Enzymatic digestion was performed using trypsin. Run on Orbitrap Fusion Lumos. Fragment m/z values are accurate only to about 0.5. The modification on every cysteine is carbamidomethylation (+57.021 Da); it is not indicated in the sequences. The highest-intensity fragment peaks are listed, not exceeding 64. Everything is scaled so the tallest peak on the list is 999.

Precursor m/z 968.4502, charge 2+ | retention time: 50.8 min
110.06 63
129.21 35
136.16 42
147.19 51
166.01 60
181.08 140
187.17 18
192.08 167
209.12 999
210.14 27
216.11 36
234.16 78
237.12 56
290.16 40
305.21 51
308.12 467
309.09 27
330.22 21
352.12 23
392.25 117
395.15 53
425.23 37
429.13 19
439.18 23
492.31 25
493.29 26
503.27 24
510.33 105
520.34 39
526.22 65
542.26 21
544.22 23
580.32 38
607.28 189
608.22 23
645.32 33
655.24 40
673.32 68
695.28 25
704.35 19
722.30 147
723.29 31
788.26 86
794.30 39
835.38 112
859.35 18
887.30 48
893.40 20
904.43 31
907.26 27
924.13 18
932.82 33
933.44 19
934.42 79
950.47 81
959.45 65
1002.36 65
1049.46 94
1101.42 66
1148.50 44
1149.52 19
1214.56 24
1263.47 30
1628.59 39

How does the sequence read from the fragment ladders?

Precursor m/z 968.4502 at 2+ works out to 1934.886 Da neutral mass.

y series, read from the C-terminus, starting from water plus a proton (19.018):
y1 147.19: +128.17 = K/Q
y2 234.16: +86.97 = S
y3 305.21: +71.05 = A
y4 392.25: +87.04 = S
y5 520.34: +128.09 = K/Q
y6 607.28: +86.94 = S
y7 722.30: +115.02 = D
y8 835.38: +113.08 = L/I
y9 934.42: +99.04 = V
y10 1049.46: +115.04 = D
y11 1148.50: +99.04 = V
y12 1263.47: +114.97 = D
y 1628.59: +365.12 = an open gap
MH+ exceeds the last y ion by 307.30, corresponding to tentatively C(+57.02) + F, or C(+57.02) + M(+15.99), order unknown

b ions read from the N-terminal end; the starting point is a proton (1.007):
b2 209.12: +208.11 = tentatively A + H, order unknown
b3 308.12: +99.00 = V
b4 395.15: +87.03 = S
b5 510.33: +115.18 = D
b6 673.32: +162.99 = Y
b7 788.26: +114.94 = D
b8 887.30: +99.04 = V
b9 1002.36: +115.06 = D
b10 1101.42: +99.06 = V
b11 1214.56: +113.14 = L/I

Sequence with mass gaps: <gap 208.11>VSDYDVDVLDS(K/Q)SAS(K/Q). Any L could be I.

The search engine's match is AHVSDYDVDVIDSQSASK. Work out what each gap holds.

- AH: calculated 208.096, observed 208.11
Whole peptide: calculated 1934.886 Da, measured 1934.886.

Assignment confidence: 0.99
Fragment matches:
- 110.06: immonium H
- 136.16: immonium Y
- 147.19: y1
- 181.08: a2
- 192.08: b2-NH3
- 209.12: b2
- 216.11: y2-H2O
- 234.16: y2
- 290.16: b3-H2O
- 305.21: y3
- 308.12: b3
- 392.25: y4
- 395.15: b4
- 492.31: b5-H2O
- 503.27: y5-NH3
- 510.33: b5
- 520.34: y5
- 607.28: y6
- 608.22: y6 iso1
- 645.32: a6
- 655.24: b6-H2O
- 673.32: b6
- 704.35: y7-H2O
- 722.30: y7
- 723.29: y7 iso1
- 788.26: b7
- 835.38: y8
- 859.35: a8
- 887.30: b8
- 932.82: y17++
- 934.42: y9
- 959.45: precursor-H2O++
- 1002.36: b9
- 1049.46: y10
- 1101.42: b10
- 1148.50: y11
- 1149.52: y11 iso1
- 1214.56: b11
- 1263.47: y12
- 1628.59: y15